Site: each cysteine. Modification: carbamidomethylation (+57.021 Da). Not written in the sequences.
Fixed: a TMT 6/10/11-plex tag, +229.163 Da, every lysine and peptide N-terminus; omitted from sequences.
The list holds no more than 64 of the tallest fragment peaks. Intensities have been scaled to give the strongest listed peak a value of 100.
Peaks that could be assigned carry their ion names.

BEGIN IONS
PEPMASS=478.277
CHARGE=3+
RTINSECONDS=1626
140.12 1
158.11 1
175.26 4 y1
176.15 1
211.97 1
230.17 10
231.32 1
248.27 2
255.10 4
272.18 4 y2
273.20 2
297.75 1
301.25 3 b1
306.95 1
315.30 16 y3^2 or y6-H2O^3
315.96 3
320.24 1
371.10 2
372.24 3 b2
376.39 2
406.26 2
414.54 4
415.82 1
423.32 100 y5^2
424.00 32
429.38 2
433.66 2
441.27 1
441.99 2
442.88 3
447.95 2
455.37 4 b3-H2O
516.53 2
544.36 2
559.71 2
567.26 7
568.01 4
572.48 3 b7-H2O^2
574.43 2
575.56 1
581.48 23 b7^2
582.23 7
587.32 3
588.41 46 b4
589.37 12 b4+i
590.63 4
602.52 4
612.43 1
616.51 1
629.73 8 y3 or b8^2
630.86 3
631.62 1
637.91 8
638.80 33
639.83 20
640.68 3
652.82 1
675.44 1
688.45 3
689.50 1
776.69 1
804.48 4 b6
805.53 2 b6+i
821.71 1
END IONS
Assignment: AATDSEKPR, probability 99%
Modifications: only the fixed ones | Elemental formula: C55[13C]8H107N15[15N]2O20 | Calculated mass: 1431.8087 Da | Intensity explained: 53% | Bond coverage: 6 of 8 | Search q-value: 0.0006 | Protein: Protein phosphatase inhibitor 2 (PECAL_3P19280, A0A8J2SPS7) | Residues whose order the peaks leave open: T3-D4, S5-E6

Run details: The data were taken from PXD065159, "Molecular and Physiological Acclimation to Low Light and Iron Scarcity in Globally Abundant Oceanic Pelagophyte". Organism of origin: Pelagomonas calceolata. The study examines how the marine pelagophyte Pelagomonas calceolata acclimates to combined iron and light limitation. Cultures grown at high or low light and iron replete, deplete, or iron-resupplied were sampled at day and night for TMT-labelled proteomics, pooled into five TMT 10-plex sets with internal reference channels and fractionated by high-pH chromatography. Conditions of this sample: strain: CCMP1756; material: cells; medium: Aquil synthetic seawater; mixed conditions: iron replete, deplete and resupply at high and low light, day and night, plus pooled reference; fraction: 4. The enzyme used for digestion was trypsin. MS/MS on LTQ Orbitrap Velos, fragmentation by CID. Low-resolution MS/MS; allow 0.5 m/z on fragment masses.